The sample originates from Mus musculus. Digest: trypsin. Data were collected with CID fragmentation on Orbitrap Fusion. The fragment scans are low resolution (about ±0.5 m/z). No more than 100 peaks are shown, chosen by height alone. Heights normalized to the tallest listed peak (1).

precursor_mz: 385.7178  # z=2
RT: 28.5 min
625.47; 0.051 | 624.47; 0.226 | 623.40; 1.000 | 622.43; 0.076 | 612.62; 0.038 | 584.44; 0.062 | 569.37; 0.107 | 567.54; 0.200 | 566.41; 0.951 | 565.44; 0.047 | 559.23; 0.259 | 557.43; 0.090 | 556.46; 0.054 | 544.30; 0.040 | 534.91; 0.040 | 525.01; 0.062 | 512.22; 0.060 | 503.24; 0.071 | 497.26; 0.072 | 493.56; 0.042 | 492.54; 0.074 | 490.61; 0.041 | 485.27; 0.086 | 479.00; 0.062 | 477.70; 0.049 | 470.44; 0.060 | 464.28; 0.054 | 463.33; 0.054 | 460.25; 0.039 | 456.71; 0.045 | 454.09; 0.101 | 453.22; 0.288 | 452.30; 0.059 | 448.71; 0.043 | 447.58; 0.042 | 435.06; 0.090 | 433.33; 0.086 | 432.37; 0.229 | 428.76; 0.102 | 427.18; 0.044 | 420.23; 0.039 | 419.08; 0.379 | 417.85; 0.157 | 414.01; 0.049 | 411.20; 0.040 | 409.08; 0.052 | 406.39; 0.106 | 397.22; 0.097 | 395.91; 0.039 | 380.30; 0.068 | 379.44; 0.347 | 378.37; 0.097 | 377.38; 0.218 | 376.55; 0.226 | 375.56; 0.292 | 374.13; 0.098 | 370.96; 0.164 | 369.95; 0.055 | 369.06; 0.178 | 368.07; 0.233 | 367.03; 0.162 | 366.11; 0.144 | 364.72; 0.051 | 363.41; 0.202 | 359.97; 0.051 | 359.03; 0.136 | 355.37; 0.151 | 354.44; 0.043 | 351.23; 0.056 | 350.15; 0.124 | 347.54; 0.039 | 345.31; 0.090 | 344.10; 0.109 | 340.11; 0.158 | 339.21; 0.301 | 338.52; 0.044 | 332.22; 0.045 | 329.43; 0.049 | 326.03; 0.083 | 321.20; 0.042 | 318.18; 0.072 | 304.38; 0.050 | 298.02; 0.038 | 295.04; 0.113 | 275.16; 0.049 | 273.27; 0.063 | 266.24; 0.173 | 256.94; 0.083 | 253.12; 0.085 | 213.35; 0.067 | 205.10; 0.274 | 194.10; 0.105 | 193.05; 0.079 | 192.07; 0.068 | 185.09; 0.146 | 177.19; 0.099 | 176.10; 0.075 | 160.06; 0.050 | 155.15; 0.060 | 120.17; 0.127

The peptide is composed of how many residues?
7 residues in total.

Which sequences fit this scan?
FGLNPSK[+8.0142], probability 98%

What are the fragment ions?
y1	155.15
y3	339.21
y4	453.22
y5	566.41
y6	623.40
b2	205.10
b3	318.18
y3-H2O	321.20
b5-NH3	512.22
a2	177.19
y4 isotope	454.09
y5 isotope	567.54
y6 isotope	624.47

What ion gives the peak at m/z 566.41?
The signal at m/z 566.41 is annotated y5: the last 5 residues (LNPSK), charge 1+.